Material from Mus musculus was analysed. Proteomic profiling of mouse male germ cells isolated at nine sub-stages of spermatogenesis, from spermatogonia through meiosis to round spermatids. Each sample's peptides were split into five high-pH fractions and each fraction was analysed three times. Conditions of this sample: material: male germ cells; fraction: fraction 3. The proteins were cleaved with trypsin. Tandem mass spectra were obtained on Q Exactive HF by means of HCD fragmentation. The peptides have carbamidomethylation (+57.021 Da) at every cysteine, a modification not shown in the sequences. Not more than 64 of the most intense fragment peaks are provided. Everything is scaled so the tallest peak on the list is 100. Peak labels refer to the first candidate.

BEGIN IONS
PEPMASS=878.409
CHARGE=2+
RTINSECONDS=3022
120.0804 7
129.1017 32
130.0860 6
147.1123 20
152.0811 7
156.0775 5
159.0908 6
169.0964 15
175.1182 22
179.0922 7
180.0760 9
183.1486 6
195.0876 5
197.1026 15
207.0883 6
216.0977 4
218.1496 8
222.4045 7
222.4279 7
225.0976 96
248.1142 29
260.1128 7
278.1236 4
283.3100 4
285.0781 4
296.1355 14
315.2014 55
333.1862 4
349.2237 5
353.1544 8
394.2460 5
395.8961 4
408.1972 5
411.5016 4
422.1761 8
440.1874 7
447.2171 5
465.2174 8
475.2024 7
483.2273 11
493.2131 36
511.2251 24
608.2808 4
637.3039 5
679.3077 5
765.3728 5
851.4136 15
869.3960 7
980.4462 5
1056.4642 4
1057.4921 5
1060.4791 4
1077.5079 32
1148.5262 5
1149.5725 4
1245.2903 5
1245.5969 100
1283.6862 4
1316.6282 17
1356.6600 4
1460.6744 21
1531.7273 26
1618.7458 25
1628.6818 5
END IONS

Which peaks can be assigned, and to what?
120.0804	imm F
159.0908	imm W
169.0964	int. AP
175.1182	y1
197.1026	a2
207.0883	b2-H2O
216.0977	int. SAG
225.0976	b2
278.1236	b3-H2O
296.1355	b3
333.1862	y3
353.1544	b4
422.1761	b5-H2O
440.1874	b5
483.2273	a6
493.2131	b6-H2O
511.2251	b6
608.2808	b7
679.3077	b8
851.4136	y7
869.3960	prec-H2O(2+)
980.4462	y8
1060.4791	y9-NH3
1077.5079	y9
1148.5262	y10
1245.5969	y11
1316.6282	y12
1460.6744	y14
1531.7273	y15
1618.7458	y16

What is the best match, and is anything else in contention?
HSAGSAPAPEAFWNASR
Probability: 0.99